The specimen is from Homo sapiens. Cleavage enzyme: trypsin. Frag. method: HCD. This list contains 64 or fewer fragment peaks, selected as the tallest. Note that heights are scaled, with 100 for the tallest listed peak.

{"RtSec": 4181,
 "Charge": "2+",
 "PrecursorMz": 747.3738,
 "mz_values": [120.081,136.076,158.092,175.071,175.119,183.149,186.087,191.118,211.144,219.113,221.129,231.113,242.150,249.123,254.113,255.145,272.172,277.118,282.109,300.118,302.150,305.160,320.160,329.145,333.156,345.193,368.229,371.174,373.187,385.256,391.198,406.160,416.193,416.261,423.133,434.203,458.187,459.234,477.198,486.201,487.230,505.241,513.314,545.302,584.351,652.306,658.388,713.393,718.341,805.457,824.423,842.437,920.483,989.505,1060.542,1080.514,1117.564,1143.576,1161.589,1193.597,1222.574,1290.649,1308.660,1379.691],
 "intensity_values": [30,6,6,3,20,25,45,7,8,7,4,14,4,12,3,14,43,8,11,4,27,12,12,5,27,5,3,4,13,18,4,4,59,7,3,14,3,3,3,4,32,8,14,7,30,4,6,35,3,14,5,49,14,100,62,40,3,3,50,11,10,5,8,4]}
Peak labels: {"120.08": "imm(F)", "158.09": "a2", "175.12": "y1", "183.15": "internal-LP-CO", "186.09": "b2", "191.12": "internal-AF-CO", "211.14": "internal-LP", "219.11": "internal-AF", "221.13": "internal-FT-CO", "231.11": "internal-FT-H2O", "242.15": "internal-QL", "249.12": "internal-FT", "255.15": "y2-NH3", "272.17": "y2", "277.12": "internal-FE", "302.15": "internal-AFT-H2O", "305.16": "a3", "320.16": "internal-AFT", "329.15": "internal-EAQ", "333.16": "b3", "368.23": "y3-NH3", "385.26": "y3", "391.20": "internal-AFTA", "406.16": "internal-FEE", "416.19": "b4-H2O", "434.20": "b4", "458.19": "internal-EEAQ", "477.20": "internal-AFEE", "487.23": "b5-H2O", "505.24": "b5", "513.31": "y4", "584.35": "y5", "652.31": "b6", "713.39": "y6", "824.42": "y7-H2O", "842.44": "y7", "989.51": "y8", "1060.54": "y9", "1143.58": "y10-H2O", "1161.59": "y10", "1222.57": "b11", "1290.65": "y11-H2O", "1308.66": "y11", "1379.69": "y12"}
Matches:
- (+43.01)-AAFTAFEEAQLPR, confident
Backbone bonds with an ion: 12 of 12
Species: Homo sapiens
Observed mass: 1492.733 Da